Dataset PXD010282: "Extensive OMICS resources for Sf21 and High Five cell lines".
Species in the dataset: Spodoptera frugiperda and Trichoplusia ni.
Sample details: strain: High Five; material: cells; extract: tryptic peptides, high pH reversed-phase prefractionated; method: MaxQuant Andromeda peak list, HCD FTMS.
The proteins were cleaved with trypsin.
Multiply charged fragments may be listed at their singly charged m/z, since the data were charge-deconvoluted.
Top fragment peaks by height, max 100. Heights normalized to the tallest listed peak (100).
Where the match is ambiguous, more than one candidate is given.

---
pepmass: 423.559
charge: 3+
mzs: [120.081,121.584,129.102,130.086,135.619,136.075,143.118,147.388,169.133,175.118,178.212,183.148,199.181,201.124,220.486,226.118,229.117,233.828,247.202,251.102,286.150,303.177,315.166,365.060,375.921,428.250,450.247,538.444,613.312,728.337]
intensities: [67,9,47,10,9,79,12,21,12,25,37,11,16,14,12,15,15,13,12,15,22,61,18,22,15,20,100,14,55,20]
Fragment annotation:
F immonium 120.081
Y immonium 136.075
y1 175.118
internal-DL-CO 201.124
internal-DL 229.117
y2-NH3 286.150
y2 303.177
b3 315.166
b4 428.250
y3 450.247
y4 613.312
y5 728.337
Peptide: AKDLLDYFQR
Confidence in the match: 99%
Modified residues: none; Elemental formula: C58H89N15O17; Share of listed intensity explained: 62%; Cleavages seen: 7 of 9; Source protein: Atlastin-like isoform X1 (LOC113501762, A0A7E5WDP5); Location: 305-314; Taxon: Trichoplusia ni; Neutral mass: 1267.655 Da